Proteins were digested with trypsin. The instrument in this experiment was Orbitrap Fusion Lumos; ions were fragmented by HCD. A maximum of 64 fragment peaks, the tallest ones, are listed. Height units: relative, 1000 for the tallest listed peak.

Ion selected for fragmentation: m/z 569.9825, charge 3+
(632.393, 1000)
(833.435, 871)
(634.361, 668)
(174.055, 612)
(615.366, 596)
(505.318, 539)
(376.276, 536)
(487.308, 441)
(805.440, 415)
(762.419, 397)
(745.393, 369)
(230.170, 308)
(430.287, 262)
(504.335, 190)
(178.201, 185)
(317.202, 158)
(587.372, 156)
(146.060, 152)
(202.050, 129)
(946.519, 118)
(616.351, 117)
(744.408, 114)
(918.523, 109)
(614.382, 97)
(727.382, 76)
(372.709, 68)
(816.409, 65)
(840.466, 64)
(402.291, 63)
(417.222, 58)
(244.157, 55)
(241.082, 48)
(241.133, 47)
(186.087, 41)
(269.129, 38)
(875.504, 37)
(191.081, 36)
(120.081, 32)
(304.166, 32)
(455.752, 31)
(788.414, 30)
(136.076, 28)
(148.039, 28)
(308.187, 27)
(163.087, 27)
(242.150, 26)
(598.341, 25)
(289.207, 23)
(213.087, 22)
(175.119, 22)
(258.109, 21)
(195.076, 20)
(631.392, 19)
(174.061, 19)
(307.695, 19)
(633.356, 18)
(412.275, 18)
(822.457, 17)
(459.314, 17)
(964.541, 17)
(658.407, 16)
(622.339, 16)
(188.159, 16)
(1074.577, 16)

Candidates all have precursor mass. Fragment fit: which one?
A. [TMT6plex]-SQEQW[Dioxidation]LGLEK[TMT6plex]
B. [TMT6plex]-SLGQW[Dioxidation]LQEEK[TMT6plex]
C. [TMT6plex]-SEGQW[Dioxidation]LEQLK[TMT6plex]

Choose B, [TMT6plex]-SLGQW[Dioxidation]LQEEK[TMT6plex].

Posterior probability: 90%
Interpreted peaks: y1 +K[TMT6plex] at 376.276, y2 +E at 505.318, y3 +E at 634.361, y4 +Q at 762.419, y5 +L at 875.504, b1 +[TMT6plex]-S at 317.202, b2 +L at 430.287, b3 +G at 487.308, b4 +Q at 615.366, b5 +W[Dioxidation] at 833.435, b6 +L at 946.519, b7 +Q at 1074.577, y2-H2O++ at 244.157, y3-H2O at 616.351, y4-H2O at 744.408, y4-NH3 at 745.393, y4-H2O++ at 372.709, b2-H2O at 412.275, b4-NH3 at 598.341, b5-NH3 at 816.409, a1 at 289.207, a2 at 402.291, a3 at 459.314, a4 at 587.372, a5 at 805.440, a6 at 918.523, internal GQ at 186.087, internal LQ at 242.150, internal QE at 258.109, intact tag at 230.170